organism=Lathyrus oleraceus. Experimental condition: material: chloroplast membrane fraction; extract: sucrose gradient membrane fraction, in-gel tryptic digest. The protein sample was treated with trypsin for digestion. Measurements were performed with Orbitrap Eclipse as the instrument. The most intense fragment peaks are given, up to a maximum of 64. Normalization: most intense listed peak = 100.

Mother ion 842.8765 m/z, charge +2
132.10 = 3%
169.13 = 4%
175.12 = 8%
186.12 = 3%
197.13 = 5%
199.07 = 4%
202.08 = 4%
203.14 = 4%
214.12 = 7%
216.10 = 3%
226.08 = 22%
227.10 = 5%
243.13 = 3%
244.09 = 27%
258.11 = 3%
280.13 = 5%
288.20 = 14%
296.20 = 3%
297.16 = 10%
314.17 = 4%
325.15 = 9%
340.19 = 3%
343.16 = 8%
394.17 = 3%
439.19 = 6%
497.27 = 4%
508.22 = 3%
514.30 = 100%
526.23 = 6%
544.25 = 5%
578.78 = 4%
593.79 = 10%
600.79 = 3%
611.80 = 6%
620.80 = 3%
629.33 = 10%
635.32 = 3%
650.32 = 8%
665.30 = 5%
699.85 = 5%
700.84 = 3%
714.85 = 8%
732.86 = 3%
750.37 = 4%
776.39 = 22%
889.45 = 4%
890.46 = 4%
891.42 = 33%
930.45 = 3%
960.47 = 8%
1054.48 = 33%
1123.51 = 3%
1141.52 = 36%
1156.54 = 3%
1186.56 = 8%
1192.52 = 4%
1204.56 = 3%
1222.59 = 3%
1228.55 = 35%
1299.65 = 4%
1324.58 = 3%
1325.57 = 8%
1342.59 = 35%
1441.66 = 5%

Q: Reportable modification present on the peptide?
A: The answer is no.

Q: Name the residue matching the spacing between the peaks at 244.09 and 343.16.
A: Measured gap 99.07 versus residue mass 99.07: a match to valine (V).

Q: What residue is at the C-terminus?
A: Arginine (R).

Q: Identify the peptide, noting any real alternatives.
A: ENVNSSYDFDPELR
Confidence: 0.99

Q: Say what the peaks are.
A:
175.12  y_1
288.20  y_2
514.30  y_4
629.33  y_5
776.39  y_6
891.42  y_7
1054.48  y_8
1141.52  y_9
1228.55  y_10
1342.59  y_11
1441.66  y_12
244.09  b_2
343.16  b_3
497.27  y_4-NH3
1123.51  y_9-H2O
1324.58  y_11-H2O
1325.57  y_11-NH3
226.08  b_2-H2O
325.15  b_3-H2O
439.19  b_4-H2O
526.23  b_5-H2O
216.10  a_2
186.12  NV-CO internal
202.08  NS internal
214.12  NV internal
227.10  PE internal
243.13  EL internal
340.19  PEL internal

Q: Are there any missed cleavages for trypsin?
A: None.

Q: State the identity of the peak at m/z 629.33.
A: The annotation at m/z 629.33 is y_5, which stands for the last 5 residues (DPELR), charge 1+.

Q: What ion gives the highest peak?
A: Assignment for m/z 514.30: y_4, i.e. the last 4 residues (PELR), charge 1+.

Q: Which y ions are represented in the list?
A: y1, y2, y4, y5, y6, y7, y8, y9, y10, y11 and y12.